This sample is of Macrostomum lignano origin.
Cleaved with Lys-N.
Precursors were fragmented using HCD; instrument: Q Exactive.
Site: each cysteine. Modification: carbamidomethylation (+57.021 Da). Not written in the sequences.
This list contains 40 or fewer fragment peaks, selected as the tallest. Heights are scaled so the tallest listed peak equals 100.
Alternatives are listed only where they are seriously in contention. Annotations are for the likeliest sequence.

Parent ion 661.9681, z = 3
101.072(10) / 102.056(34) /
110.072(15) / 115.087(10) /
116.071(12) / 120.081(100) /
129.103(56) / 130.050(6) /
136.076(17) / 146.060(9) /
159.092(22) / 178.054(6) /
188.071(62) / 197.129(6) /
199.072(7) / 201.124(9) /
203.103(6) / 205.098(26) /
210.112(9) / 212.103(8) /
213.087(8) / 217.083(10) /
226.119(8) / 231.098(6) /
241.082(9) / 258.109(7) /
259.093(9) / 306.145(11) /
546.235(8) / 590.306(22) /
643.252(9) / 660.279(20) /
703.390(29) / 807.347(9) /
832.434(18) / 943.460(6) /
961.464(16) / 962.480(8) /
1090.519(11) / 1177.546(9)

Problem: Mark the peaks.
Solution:
205.098  y1
306.145  y2
590.306  y4
703.390  y5
832.434  y6
1090.519  y8
1177.546  y9
546.235  b5
660.279  b6
807.347  b7
943.460  y7-H2O
226.119  b2-NH3
643.252  b6-NH3
199.072  int SE-H2O
217.083  int SE
231.098  int EE-CO
241.082  int EE-H2O
259.093  int EE
101.072  Imm-Q
102.056  Imm-E
120.081  Imm-F
159.092  Imm-W

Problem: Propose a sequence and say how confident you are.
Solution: KNMGDNFSEEEIRQTW
P(correct): 0.99

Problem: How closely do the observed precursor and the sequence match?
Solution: +1.6 ppm, based on a calculated m/z of 661.9670.